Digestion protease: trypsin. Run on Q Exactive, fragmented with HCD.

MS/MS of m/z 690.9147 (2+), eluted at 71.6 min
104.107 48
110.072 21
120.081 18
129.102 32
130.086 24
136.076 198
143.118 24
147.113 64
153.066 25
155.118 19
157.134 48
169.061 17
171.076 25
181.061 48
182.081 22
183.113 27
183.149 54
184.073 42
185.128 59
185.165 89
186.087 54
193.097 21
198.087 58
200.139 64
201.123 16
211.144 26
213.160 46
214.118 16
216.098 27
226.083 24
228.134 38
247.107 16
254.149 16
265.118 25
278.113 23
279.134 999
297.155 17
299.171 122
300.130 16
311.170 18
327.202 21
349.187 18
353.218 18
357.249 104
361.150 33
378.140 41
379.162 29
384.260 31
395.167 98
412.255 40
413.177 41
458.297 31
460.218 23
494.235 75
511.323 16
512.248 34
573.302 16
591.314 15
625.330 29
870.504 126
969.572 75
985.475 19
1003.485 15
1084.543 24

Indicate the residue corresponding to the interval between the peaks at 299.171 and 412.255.
The interval measures 113.084 and matches leucine or isoleucine (L/I), residue mass 113.084.

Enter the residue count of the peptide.
It contains 13 residues.

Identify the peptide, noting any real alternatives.
LANLVGQNLTPIK
Probability correct: 99%

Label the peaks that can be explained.
129.102: y1-H2O | 130.086: y1-NH3 | 147.113: y1 | 157.134: a2 | 185.128: b2 | 299.171: b3 | 300.130: internal-GQN | 327.202: internal-NLV | 357.249: y3 | 384.260: a4 | 412.255: b4 | 458.297: y4 | 511.323: b5 | 870.504: y8 | 969.572: y9